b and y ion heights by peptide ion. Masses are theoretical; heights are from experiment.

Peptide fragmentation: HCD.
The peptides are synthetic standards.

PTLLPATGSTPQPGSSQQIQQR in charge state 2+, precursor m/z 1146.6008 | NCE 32
    [175.1190, 9.8] y1
    [199.1077, 24.9] b2
    [312.1918, 76.6] b3
    [425.2758, 22.6] b4
    [431.2361, 14.4] y3
    [544.3202, 10.7] y4
    [672.3787, 6.9] y5
    [887.4694, 10.9] y7
    [934.4665, 20.6] y18++
    [1128.5756, 91.2] y10
    [1353.6870, 100.0] y12
    [1454.7346, 9.4] y13
    [1541.7666, 13.4] y14
    [1598.7881, 19.4] y15
    [1699.8358, 10.7] y16
    [1867.9257, 69.5] y18

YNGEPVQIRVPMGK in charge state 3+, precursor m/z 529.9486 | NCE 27
    [147.1128, 8.8] y1
    [204.1343, 1.9] y2
    [278.1135, 12.5] b2
    [335.1350, 2.1] b3
    [432.2275, 4.7] y4
    [464.1776, 1.9] b4
    [514.3077, 1.5] y9++
    [531.2960, 1.6] y5
    [562.8340, 100.0] y10++
    [627.3553, 6.3] y11++
    [655.8661, 53.1] y12++
    [687.3970, 5.3] y6
    [712.8876, 26.6] y13++
    [928.5397, 6.5] y8
    [1124.6609, 6.6] y10

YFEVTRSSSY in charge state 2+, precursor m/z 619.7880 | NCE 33
    [182.0812, 8.5] y1
    [269.1132, 5.6] y2
    [311.1390, 21.6] b2
    [440.1816, 8.2] b3
    [443.1772, 0.4] y4
    [538.2563, 1.2] y9++
    [539.2500, 0.7] b4
    [599.2784, 5.6] y5
    [700.3260, 30.8] y6
    [796.3988, 1.9] b6
    [799.3945, 44.4] y7
    [883.4308, 1.2] b7
    [928.4371, 100.0] y8
    [970.4629, 3.0] b8
    [1057.4949, 4.6] b9
    [1075.5055, 27.1] y9

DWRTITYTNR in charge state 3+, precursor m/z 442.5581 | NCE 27
    [175.1190, 10.0] y1
    [195.6084, 3.0] y3++
    [229.6110, 1.7] b3++
    [277.1401, 8.4] y4++
    [280.1348, 8.2] b4++
    [289.1619, 16.1] y2
    [302.1135, 6.5] b2
    [327.6639, 6.4] y5++
    [336.6768, 2.2] b5++
    [387.2007, 11.9] b6++
    [390.2096, 96.0] y3
    [458.2146, 10.3] b3
    [512.7803, 40.1] y8++
    [553.2729, 100.0] y4
    [559.2623, 47.0] b4
    [605.8200, 6.8] y9++
    [654.3206, 86.8] y5
    [672.3464, 34.0] b5
    [767.4046, 1.4] y6
    [773.3940, 17.5] b6
    [868.4523, 0.8] y7
    [936.4574, 2.1] b7

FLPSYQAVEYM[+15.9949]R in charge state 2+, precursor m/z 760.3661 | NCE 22
    [175.1190, 0.4] y1
    [261.1598, 4.8] b2
    [322.1544, 0.5] y2
    [358.2125, 0.3] b3
    [445.2445, 0.4] b4
    [485.2177, 1.4] y3
    [538.2475, 0.5] y8++
    [608.3079, 0.6] b5
    [614.2603, 3.1] y4
    [630.2899, 100.0] y10++
    [686.8319, 1.6] y11++
    [713.3287, 2.4] y5
    [736.3665, 0.9] b6
    [784.3658, 3.2] y6
    [807.4036, 0.6] b7
    [906.4720, 0.8] b8
    [912.4244, 2.8] y7
    [1035.5145, 0.3] b9
    [1075.4877, 1.5] y8
    [1162.5198, 1.2] y9
    [1198.5779, 0.1] b10
    [1259.5725, 8.5] y10
    [1345.6133, 0.1] b11

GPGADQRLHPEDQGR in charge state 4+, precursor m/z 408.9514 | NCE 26
    [155.0815, 5.6] b2
    [212.1030, 1.9] b3
    [232.1404, 1.0] y2
    [351.1643, 40.0] y6++
    [360.1990, 3.8] y3
    [398.1670, 3.1] b5
    [412.5462, 48.8] y10+++
    [450.8885, 1.1] y11+++
    [466.7385, 3.8] b9++
    [474.5675, 4.2] y12+++
    [475.2259, 6.2] y4
    [476.2358, 1.7] y8++
    [493.5747, 100.0] y13+++
    [525.9256, 6.1] y14+++
    [554.2863, 0.8] y9++
    [604.2686, 4.2] y5
    [618.3156, 1.2] y10++
    [675.8291, 2.0] y11++
    [701.3213, 7.2] y6
    [701.3289, 7.2] b13++

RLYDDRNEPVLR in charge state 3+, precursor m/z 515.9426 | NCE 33
    [175.1190, 16.4] y1
    [242.6657, 1.4] y4++
    [270.1924, 1.2] b2
    [288.2030, 1.6] y2
    [387.2714, 1.6] y3
    [410.2090, 4.5] b6++
    [433.2558, 1.5] b3
    [442.2591, 23.9] y7++
    [467.2305, 1.5] b7++
    [484.3242, 19.4] y4
    [499.7725, 100.0] y8++
    [531.7518, 11.7] b8++
    [548.2827, 50.6] b4
    [557.2860, 2.0] y9++
    [580.2782, 1.6] b9++
    [613.3668, 2.1] y5
    [629.8124, 9.0] b10++
    [638.8177, 3.8] y10++
    [663.3097, 7.5] b5
    [686.3544, 7.1] b11++
    [695.3597, 7.2] y11++
    [727.4097, 4.5] y6

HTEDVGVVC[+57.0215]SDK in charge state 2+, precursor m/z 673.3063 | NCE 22
    [147.1128, 14.1] y1
    [239.1139, 83.4] b2
    [483.1834, 31.3] b4
    [509.2024, 33.0] y4
    [582.2518, 55.2] b5
    [608.2708, 19.9] y5
    [738.3417, 14.5] b7
    [764.3607, 36.8] y7
    [837.4101, 25.7] b8
    [863.4291, 39.9] y8
    [978.4561, 14.1] y9
    [1107.4987, 100.0] y10
    [1199.4998, 31.0] b11
    [1208.5464, 76.0] y11

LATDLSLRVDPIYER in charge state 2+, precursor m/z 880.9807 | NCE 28
    [175.1190, 11.4] y1
    [185.1284, 1.5] b2
    [286.1761, 0.4] b3
    [304.1616, 0.9] y2
    [401.2031, 1.5] b4
    [467.2249, 1.0] y3
    [514.2871, 0.8] b5
    [524.2827, 0.6] y8++
    [542.8035, 0.4] b10++
    [580.8248, 0.5] y9++
    [591.3299, 0.9] b11++
    [601.3192, 0.5] b6
    [624.3408, 1.1] y10++
    [677.3617, 100.0] y5
    [680.8828, 33.4] y11++
    [729.4036, 0.6] b13++
    [738.3963, 0.6] y12++
    [788.9201, 0.8] y13++
    [792.3887, 2.5] y6
    [824.4387, 0.6] y14++
    [870.5043, 1.9] b8
    [891.4570, 2.6] y7
    [969.5728, 1.1] b9
    [1084.5997, 76.1] b10
    [1294.7366, 2.1] b12
    [1457.7998, 0.7] b13
    [1586.8424, 3.5] b14